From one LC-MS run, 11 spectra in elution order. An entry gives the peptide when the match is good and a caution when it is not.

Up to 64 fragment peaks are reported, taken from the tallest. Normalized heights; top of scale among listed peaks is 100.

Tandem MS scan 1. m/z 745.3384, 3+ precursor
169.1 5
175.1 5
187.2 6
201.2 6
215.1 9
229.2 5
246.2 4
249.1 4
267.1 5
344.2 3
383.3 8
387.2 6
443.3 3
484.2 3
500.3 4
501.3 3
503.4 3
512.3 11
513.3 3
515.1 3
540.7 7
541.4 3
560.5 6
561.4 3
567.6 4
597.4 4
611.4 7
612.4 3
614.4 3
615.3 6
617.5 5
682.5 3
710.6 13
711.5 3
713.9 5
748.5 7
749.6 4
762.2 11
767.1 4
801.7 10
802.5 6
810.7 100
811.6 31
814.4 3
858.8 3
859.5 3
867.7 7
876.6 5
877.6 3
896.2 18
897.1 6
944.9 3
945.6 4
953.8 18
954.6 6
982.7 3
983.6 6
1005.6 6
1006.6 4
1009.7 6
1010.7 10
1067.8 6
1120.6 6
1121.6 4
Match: VDLDGNPCGELDEQHVEHAR isolated at M+1
Reliability: 90%
Marked peaks:
175.1	y_1
187.2	a_2
215.1	b_2
229.2	y_2-NH3
246.2	y_2
383.3	y_3
443.3	b_4
500.3	b_5
512.3	y_4
513.3	y_4 iso1
597.4	b_6-NH3
611.4	y_5
612.4	y_5 iso1
614.4	b_6
617.5	y_10^2
710.6	y_12^2
748.5	y_6
749.6	y_6 iso1
762.2	y_13^2
801.7	y_14-H2O^2
810.7	y_14^2
814.4	b_8
859.5	y_7-NH3
876.6	y_7
877.6	y_7 iso1
896.2	y_16^2
953.8	y_17^2
1005.6	y_8
1006.6	y_8 iso1
1120.6	y_9
1121.6	y_9 iso1

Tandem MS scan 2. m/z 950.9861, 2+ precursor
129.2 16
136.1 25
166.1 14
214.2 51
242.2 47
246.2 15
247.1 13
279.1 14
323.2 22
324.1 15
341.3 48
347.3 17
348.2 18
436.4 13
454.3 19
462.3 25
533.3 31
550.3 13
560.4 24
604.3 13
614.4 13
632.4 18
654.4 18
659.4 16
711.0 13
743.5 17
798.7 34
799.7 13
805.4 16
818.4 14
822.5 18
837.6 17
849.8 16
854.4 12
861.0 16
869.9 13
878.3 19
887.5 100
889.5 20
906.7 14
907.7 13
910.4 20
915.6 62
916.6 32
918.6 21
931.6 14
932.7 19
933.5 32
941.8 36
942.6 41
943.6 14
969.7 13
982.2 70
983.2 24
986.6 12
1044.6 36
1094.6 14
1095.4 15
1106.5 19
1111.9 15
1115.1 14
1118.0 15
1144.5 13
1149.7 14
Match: QIVLNCGEEPSVVAN[+0.9840]TVK
Reliability: 85%
Marked peaks:
129.2	y_1-H2O
214.2	a_2
242.2	b_2
246.2	y_2
323.2	b_3-H2O
341.3	b_3
347.3	y_3
436.4	b_4-H2O
454.3	b_4
462.3	y_4
533.3	y_5
614.4	y_6-H2O
632.4	y_6
654.4	b_6-NH3
818.4	y_8
915.6	y_9
916.6	y_9 iso1
941.8	prec-H2O^2
986.6	b_9
1044.6	y_10

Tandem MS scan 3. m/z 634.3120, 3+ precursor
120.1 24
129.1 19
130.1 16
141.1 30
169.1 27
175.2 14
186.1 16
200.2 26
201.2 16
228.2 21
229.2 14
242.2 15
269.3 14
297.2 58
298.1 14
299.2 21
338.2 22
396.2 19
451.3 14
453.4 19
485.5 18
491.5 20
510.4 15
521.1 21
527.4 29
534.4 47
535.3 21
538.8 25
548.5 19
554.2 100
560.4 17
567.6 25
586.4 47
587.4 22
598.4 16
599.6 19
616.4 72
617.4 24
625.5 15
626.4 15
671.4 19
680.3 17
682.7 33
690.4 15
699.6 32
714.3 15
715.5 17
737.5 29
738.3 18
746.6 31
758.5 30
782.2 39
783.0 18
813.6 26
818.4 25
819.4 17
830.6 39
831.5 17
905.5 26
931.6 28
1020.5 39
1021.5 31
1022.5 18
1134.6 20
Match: AGLPAQVMIDFSHANSS(fo)K
Reliability: 45%
Next best: AGLPAQVMIDFSHANS(fo)SK (prob. 45%)
Marked peaks under the best match:
120.1	immonium F
129.1	b_2
175.2	y_3^2
242.2	b_3
453.4	y_8^2
534.4	y_5
535.3	y_5 iso1
554.2	y_15^3
567.6	y_10^2
671.4	y_6
682.7	y_12^2
746.6	y_13^2
758.5	y_7
782.2	y_14^2
830.6	y_15^2
905.5	y_8
1020.5	y_9
1021.5	y_9 iso1

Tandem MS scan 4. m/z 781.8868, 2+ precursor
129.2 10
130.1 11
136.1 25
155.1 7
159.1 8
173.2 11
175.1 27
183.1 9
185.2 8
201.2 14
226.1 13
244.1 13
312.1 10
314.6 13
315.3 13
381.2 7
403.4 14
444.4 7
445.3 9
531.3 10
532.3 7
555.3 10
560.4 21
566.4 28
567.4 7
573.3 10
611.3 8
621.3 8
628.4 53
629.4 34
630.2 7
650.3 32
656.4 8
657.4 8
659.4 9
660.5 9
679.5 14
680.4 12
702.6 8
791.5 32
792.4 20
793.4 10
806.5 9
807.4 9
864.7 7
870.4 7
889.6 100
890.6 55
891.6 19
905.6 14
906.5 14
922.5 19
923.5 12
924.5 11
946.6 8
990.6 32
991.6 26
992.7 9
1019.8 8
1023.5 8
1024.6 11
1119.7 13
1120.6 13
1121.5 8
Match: EAENETPLLYIDR
Reliability: 99%
Modified residues: none
Backbone bonds with an ion: 8 of 12
Cleavage: one end was not made by the enzyme
Marked peaks:
136.1	immonium Y
173.2	a_2
175.1	y_1
183.1	b_2-H2O
201.2	b_2
312.1	b_3-H2O
403.4	y_3
444.4	b_4
445.3	y_7^2
555.3	b_5-H2O
560.4	y_9^2
566.4	y_4
567.4	y_4 iso1
573.3	b_5
656.4	b_6-H2O
679.5	y_5
889.6	y_7
890.6	y_7 iso1
990.6	y_8
991.6	y_8 iso1
1119.7	y_9

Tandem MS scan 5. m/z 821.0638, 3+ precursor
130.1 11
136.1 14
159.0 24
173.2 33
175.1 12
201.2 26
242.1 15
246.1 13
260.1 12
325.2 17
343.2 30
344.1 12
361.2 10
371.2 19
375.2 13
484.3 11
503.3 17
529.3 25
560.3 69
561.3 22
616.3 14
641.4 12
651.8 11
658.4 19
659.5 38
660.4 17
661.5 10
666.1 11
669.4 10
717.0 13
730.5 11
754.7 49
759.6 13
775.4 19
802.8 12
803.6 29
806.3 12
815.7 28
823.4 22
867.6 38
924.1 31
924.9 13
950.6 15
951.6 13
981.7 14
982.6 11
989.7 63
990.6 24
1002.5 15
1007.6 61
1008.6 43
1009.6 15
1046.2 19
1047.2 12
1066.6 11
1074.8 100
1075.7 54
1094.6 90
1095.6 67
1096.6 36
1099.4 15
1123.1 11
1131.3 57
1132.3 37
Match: no peptide assigned

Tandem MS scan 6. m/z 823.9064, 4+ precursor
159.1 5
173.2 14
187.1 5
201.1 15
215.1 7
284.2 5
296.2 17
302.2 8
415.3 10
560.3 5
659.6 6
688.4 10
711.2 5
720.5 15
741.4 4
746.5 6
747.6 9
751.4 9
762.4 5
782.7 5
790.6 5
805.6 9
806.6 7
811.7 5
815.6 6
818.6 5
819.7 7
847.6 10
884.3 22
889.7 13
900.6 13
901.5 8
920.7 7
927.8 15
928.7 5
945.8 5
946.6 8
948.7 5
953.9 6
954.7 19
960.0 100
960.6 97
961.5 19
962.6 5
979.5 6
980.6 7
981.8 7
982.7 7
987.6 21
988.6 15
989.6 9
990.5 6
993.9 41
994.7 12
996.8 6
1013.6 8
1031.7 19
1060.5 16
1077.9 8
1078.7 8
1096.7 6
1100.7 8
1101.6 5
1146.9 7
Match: LSLTPMGTQAHEWFQAHQQISPDLANSQR isolated at M+1
Reliability: 98%
Modified residues: none
Backbone bonds with an ion: 13 of 28
Marked peaks:
159.1	immonium W
173.2	a_2
201.1	b_2
296.2	b_3-H2O
415.3	b_4
688.4	y_6
747.6	y_13^2
900.6	y_8
920.7	y_16^2
927.8	y_24^3
987.6	y_9
988.6	y_9 iso1
993.9	y_26^3
1013.6	y_17^2
1060.5	y_28^3
1096.7	b_19^2
1100.7	y_10
1101.6	y_10 iso1
1146.9	y_19^2

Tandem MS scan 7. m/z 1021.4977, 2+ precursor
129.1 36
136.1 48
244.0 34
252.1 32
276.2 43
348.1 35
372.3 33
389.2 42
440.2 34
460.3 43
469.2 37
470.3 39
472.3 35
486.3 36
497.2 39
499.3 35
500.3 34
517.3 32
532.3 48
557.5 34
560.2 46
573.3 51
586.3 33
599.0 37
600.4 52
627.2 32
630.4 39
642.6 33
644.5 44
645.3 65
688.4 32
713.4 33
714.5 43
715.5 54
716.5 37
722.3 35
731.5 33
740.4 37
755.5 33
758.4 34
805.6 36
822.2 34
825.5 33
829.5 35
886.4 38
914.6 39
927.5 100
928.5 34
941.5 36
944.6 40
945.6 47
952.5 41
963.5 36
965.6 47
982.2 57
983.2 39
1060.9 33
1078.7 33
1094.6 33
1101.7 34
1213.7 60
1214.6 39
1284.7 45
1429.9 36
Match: GAQN[+0.9840]GCIIAGDNPDAALALEK
Reliability: 80%
Next best: GAQ[+0.9840]NGCIIAGDNPDAALALEK (prob. 5%)
Marked peaks under the best match:
129.1	b_2
276.2	y_2
372.3	b_4
389.2	y_3
460.3	y_4
532.3	b_6
573.3	y_5
644.5	y_6
645.3	b_7
715.5	y_7
740.4	b_8-H2O
758.4	b_8
829.5	b_9
886.4	b_10
927.5	y_9
928.5	y_9 iso1
1213.7	y_12
1214.6	y_12 iso1
1284.7	y_13

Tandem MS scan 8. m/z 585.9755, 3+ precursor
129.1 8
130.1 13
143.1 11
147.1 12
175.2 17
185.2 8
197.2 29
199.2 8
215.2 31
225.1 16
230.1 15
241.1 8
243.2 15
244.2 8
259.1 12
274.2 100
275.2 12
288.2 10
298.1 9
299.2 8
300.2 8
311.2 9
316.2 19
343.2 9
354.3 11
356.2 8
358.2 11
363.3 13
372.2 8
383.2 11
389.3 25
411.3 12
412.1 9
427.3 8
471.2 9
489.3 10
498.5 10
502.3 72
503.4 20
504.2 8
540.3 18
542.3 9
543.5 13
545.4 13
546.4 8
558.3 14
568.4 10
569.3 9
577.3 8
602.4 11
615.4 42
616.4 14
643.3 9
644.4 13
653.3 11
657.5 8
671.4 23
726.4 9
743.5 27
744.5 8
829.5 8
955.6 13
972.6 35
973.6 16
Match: EIEEGLINN(deam)QILDVR
Reliability: 50%
Next best: EIEEGLIN(deam)NQILDVR (prob. 40%); EIEEGLINNQ(deam)ILDVR (prob. 10%)
Marked peaks under the best match:
175.2	y_1
215.2	a_2
225.1	b_2-H2O
243.2	b_2
274.2	y_2
389.3	y_3
498.5	b_9-H2O^2
502.3	y_4
503.4	y_4 iso1
540.3	b_5-H2O
543.5	y_9^2
558.3	b_5
615.4	y_5
616.4	y_5 iso1
643.3	a_6
653.3	b_6-H2O
671.4	b_6
726.4	y_6-NH3
743.5	y_6
744.5	y_6 iso1
955.6	y_8-NH3
972.6	y_8
973.6	y_8 iso1

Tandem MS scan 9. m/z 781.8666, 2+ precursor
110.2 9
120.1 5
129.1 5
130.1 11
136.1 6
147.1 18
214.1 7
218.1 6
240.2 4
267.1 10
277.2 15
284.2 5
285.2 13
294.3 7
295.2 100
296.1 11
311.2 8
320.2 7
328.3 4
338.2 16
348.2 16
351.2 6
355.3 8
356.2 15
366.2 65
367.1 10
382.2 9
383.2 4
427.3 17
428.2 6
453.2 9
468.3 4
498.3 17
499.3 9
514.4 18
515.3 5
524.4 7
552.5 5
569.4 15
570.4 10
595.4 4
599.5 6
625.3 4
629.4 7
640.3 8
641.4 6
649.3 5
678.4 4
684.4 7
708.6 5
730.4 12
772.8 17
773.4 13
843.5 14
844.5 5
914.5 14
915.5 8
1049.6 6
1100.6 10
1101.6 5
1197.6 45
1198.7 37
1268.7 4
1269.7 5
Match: (fo)-EHAPWALTDYGFK
Reliability: 80%
Marked peaks:
110.2	immonium H
120.1	immonium F
129.1	y_1-H2O
130.1	a_1 or y_1-NH3
136.1	immonium Y
147.1	y_1
267.1	a_2
277.2	b_2-H2O or y_2-NH3
294.3	y_2
295.2	b_2
338.2	a_3
348.2	b_3-H2O
351.2	y_3
366.2	b_3
367.1	b_3 iso1
514.4	y_4
515.3	y_4 iso1
599.5	y_10^2
629.4	y_5
649.3	b_5
730.4	y_6
772.8	prec-H2O^2
843.5	y_7
844.5	y_7 iso1
914.5	y_8
915.5	y_8 iso1
1049.6	b_9
1100.6	y_9
1101.6	y_9 iso1
1197.6	y_10
1198.7	y_10 iso1
1268.7	y_11
1269.7	b_11

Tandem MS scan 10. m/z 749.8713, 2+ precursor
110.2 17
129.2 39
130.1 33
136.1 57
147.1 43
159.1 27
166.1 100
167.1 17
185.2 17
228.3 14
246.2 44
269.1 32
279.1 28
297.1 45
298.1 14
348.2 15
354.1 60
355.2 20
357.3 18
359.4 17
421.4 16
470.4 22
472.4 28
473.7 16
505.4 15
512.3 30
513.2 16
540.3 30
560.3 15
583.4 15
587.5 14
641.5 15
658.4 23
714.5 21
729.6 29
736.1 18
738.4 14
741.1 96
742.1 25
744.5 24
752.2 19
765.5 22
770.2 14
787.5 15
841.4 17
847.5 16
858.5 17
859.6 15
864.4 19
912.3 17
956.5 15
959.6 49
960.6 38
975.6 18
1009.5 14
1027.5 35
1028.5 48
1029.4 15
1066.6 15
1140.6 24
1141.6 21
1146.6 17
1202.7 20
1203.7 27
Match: (fo)-HMGWTEAADLIVK
Reliability: 90%
Modified residues: formylation on the N-terminus
Backbone bonds with an ion: 12 of 12
Marked peaks:
110.2	immonium H
129.2	y_1-H2O
147.1	y_1
159.1	immonium W
166.1	b_1
246.2	y_2
269.1	a_2
279.1	b_2-H2O
297.1	b_2
354.1	b_3
355.2	b_3 iso1
359.4	y_3
472.4	y_4
512.3	a_4
540.3	b_4
587.5	y_5
658.4	y_6
729.6	y_7
741.1	prec-H2O^2
770.2	b_6
841.4	b_7
858.5	y_8
912.3	b_8
959.6	y_9
960.6	y_9 iso1
1009.5	b_9-H2O
1027.5	b_9
1140.6	b_10
1141.6	b_10 iso1
1202.7	y_11

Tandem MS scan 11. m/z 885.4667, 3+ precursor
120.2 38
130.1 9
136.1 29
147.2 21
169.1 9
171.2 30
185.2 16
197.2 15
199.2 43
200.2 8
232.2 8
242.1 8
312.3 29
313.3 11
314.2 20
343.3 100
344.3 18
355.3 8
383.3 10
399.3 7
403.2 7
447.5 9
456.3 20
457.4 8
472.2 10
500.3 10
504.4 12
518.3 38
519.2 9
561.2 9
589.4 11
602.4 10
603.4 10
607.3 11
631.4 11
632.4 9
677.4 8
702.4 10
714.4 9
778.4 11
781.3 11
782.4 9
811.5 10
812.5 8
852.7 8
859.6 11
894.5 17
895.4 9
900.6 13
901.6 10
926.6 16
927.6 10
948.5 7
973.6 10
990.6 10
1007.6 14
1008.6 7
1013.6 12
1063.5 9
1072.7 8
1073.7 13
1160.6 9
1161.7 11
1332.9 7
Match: VVIAPSFADIFYGNSFN(deam)NQLLPVK
Reliability: 45%
Next best: VVIAPSFADIFYGNSFNN(deam)QLLPVK (prob. 40%); VVIAPSFADIFYGNSFNNQ(deam)LLPVK (prob. 10%)
Marked peaks under the best match:
120.2	immonium F
130.1	y_1-NH3
136.1	immonium Y
147.2	y_1
171.2	a_2
199.2	b_2
312.3	b_3
343.3	y_3
355.3	a_4
383.3	b_4
456.3	y_4
457.4	y_4 iso1
714.4	b_7
811.5	y_7
900.6	b_9
926.6	y_8
927.6	y_8 iso1
1013.6	b_10
1073.7	y_9
1160.6	y_10 or b_11

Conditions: Digested with trypsin. Spectra from Orbitrap Fusion, fragmentation method HCD. Fragment m/z values are accurate only to about 0.5.